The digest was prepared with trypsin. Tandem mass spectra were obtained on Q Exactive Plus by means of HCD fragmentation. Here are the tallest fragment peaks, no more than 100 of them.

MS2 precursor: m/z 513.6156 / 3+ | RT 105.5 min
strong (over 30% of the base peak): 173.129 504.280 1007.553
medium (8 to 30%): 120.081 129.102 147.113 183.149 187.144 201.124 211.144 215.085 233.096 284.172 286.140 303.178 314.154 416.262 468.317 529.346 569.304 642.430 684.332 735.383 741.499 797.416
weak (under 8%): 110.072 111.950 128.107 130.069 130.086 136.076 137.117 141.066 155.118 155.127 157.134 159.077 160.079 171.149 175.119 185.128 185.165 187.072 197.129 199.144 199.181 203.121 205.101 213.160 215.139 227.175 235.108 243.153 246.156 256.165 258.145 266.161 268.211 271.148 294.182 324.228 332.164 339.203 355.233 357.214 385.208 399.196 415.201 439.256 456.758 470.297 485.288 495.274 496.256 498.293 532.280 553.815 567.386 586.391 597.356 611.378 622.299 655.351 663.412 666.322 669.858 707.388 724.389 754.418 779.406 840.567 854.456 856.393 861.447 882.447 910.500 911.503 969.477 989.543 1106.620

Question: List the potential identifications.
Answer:
* TVMTVPIIDGIDHK (confidence 0.99)

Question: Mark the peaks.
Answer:
ion	m/z
Imm-H	110.072
y1-H2O	129.102
y1-NH3	130.086
y1	147.113
a2	173.129
internal PI-CO	183.149
internal VP	197.129
internal II-CO	199.181
b2	201.124
internal MT-CO	205.101
internal PI	211.144
internal MT-H2O	215.085
internal II	227.175
internal MT	233.096
y2-H2O	266.161
y2	284.172
b3-H2O	314.154
internal PII	324.228
b3	332.164
y3	399.196
b4-H2O	415.201
internal PIID	439.256
y9-H2O^2+	495.274
y9^2+	504.280
b5	532.280
y10^2+	553.815
y5	569.304
y6-H2O	666.322
y12^2+	669.858
y6	684.332
y7-H2O	779.406
y7	797.416
y8	910.500
y8 M+1	911.503
y9-H2O	989.543
y9	1007.553
y10	1106.620
Likely interfering peptide: ADVVLLLGAR [z=2] - y1 175.119, b2 187.072, y2 246.156, b3 286.140, y3 303.178, b4 385.208, y4 416.262, b5 498.293, y5 529.346, b6 611.378, y6 642.430, y7 741.499, y8 840.567